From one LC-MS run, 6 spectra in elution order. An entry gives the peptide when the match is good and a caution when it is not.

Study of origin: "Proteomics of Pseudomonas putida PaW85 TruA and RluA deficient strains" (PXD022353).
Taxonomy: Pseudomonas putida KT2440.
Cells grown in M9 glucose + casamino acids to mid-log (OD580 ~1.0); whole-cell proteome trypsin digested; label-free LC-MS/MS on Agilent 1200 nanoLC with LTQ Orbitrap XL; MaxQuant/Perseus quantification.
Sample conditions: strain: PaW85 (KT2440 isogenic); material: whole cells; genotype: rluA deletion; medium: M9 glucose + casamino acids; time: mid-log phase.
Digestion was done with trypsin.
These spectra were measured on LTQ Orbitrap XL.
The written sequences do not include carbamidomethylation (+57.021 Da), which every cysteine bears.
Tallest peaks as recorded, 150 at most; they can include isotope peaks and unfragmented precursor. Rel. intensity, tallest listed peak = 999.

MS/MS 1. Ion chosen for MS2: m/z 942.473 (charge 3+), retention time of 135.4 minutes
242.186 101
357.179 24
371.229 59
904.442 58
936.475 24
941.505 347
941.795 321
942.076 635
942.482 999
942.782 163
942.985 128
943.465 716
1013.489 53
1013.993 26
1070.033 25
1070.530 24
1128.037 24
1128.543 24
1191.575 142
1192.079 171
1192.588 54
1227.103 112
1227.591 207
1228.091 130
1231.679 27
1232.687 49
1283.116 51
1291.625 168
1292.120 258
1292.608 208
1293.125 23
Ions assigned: y17^2+ (1013.489), y18^2+ (1070.033), y21^2+ (1191.575), y22^2+ (1227.103), y23^2+ (1291.625), b2 (242.186), b3 (371.229), int(GADI) (357.179), y17^2+ M+1 (1013.993), y18^2+ M+1 (1070.530), y21^2+ M+1 (1192.079), y21^2+ M+2 (1192.588), y23^2+ M+1 (1292.120)
Call: LKEAGADINTGEDWIELDMHGKRPK picked at isotope +2, probability 60%; something unlisted, probability 40%

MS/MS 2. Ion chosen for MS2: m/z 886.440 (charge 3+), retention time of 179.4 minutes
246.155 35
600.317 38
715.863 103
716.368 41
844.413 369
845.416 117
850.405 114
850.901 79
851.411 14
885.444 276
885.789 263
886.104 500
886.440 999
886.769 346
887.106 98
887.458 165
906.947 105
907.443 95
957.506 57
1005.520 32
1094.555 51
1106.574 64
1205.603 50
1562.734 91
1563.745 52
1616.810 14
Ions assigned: y7 (844.413), y8 (957.506), y9 (1094.555), b15 (1562.734), b16^2+ (850.405), b17^2+ (906.947), prec^3+ (886.104), y7 M+1 (845.416), b16^2+ M+1 (850.901), prec^3+ M+1 (886.440), prec^3+ M+2 (886.769), prec^3+ M+3 (887.106), b17^2+ M+1 (907.443), b15 M+1 (1563.745)
Call: SNSSARPESLGEYLAHLPLSDEQR picked at isotope +1, probability 60%; something unlisted, probability 40%

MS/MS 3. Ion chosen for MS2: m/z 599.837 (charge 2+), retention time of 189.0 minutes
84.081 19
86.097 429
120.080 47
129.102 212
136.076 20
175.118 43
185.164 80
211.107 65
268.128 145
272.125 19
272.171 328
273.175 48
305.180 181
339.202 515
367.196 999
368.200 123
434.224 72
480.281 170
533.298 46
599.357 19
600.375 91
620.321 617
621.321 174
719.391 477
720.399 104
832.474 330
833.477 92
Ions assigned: y3 (305.180), y4 (434.224), y6 (620.321), y7 (719.391), y8 (832.474), b2 (211.107), b3 (268.128), b4 (367.196), b5 (480.281), y1-H2O (129.102), a4 (339.202), imm K-NH3 (84.081), imm L/I (86.097), b4 M+1 (368.200), y6 M+1 (621.321), y7 M+1 (720.399), y8 M+1 (833.477)
Call: LN[Ammonia-loss]GVLVSVETGK, probability 75%; something unlisted, probability 25%

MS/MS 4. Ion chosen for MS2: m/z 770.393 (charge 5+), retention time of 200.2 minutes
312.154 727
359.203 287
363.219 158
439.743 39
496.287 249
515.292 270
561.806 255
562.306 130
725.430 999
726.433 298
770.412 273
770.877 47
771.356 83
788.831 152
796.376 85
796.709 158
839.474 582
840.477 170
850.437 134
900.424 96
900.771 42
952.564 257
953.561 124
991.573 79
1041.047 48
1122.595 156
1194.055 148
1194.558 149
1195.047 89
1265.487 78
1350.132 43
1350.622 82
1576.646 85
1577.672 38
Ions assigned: y3 (359.203), y5 (515.292), y7 (725.430), y7^2+ (363.219), y8 (839.474), y9 (952.564), b9^2+ (439.743), b10 (991.573), b10^2+ (496.287), b11 (1122.595), b11^2+ (561.806), b23^2+ (1194.055), b23^3+ (796.376), int(PVD) (312.154), b11^2+ M+1 (562.306), y7 M+1 (726.433), b23^3+ M+1 (796.709), y8 M+1 (840.477), y9 M+1 (953.561), b23^2+ M+1 (1194.558)
Call: HGNKGVVSVIMPVEDMPHDAN[Deamidated]GTPVDVVLNPLGVPSR, probability 90%
Taxon: Pseudomonas putida; Order not fixed by the main ion series: H1-V9, P12-T23, P24-V28, P31-L32, G33-V34, P35-R37

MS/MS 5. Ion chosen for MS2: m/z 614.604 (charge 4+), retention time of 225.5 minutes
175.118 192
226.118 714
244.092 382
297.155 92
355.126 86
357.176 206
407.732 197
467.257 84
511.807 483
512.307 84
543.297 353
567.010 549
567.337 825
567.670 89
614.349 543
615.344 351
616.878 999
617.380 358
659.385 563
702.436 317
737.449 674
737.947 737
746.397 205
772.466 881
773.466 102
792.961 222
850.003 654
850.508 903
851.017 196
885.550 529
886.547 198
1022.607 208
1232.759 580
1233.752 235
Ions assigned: y1 (175.118), y6 (659.385), y7 (772.466), y8 (885.550), y9 (1022.607), y9^2+ (511.807), y11 (1232.759), y11^2+ (616.878), y14^2+ (737.449), y16^2+ (850.003), y16^3+ (567.010), y15-NH3^2+ (792.961), int(PQ) (226.118), int(EN) (244.092), int(PQA) (297.155), int(IEN) (357.176), int(PQAGL) (467.257), y9^2+ M+1 (512.307), y11^2+ M+1 (617.380), y14^2+ M+1 (737.947), y7 M+1 (773.466), y16^2+ M+1 (850.508), y8 M+1 (886.547), y11 M+1 (1233.752)
Call: GIENELVPQAGLPLHLIQVSGLR picked at isotope +2, probability 90%
Taxon: Pseudomonas putida; Order not fixed by the main ion series: G1-V7, P8-Q9, A10-L12, P13-L14, Q18-L22

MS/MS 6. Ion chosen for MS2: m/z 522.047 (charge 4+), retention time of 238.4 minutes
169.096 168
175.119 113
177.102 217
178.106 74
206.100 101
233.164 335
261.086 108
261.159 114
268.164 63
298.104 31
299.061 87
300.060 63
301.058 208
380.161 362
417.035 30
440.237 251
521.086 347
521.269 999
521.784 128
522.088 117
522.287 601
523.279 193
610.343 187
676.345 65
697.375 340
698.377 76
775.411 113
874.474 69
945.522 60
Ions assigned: y1 (175.119), y4 (440.237), y6 (610.343), y7 (697.375), b2 (261.159), a2 (233.164), y7 M+1 (698.377)
Call: FLVLSHTLLSYLSGLGAHR picked at isotope +1, probability 90%
Taxon: Pseudomonas putida; Order not fixed by the main ion series: F1-L2, V3-L12, G14-L15, G16-H18